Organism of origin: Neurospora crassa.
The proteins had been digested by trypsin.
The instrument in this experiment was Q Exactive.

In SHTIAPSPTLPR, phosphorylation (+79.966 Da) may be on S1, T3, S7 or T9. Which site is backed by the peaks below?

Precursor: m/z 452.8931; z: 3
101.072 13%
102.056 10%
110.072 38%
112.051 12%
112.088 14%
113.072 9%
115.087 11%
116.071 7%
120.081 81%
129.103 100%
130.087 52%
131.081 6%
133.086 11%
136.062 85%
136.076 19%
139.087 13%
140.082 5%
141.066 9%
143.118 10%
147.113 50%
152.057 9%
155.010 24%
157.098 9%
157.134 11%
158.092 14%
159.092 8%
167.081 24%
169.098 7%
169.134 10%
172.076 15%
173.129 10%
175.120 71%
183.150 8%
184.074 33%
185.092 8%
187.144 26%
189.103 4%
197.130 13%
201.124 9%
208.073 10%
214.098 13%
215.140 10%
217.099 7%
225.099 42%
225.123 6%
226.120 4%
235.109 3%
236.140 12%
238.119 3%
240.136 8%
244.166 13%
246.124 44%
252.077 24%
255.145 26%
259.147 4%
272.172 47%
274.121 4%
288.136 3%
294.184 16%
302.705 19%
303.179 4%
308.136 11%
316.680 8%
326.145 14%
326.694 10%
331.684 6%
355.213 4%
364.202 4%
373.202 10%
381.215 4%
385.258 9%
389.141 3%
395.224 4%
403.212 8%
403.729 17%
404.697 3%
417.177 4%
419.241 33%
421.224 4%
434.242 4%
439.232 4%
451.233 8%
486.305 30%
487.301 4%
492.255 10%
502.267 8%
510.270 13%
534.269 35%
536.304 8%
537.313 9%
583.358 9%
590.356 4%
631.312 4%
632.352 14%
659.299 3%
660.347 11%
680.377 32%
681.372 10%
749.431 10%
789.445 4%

Modified at S7: SHTIAPS(+79.97)PTLPR. Checked against y4 at 486.305 and y5 at 583.358: S7 fits, no fit for T9. The observation of b3 at 326.145, b4 at 439.232 and b5 at 510.270 is consistent with S7 and inconsistent with T3. Modification at S7 explains b2 at 225.099, b3 at 326.145 and b5 at 510.270; modification at S1 does not.

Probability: 0.99
Peaks accounted for:
110.072  immonium H
112.088  immonium R-NH3
158.092  y1-NH3
175.120  y1
225.099  b2
255.145  y2-NH3
272.172  y2
308.136  b3-H2O
326.145  b3
326.694  y6-H3PO4²⁺
385.258  y3
421.224  b4-H2O
439.232  b4
486.305  y4
492.255  b5-H2O
510.270  b5
583.358  y5
749.431  y7-H3PO4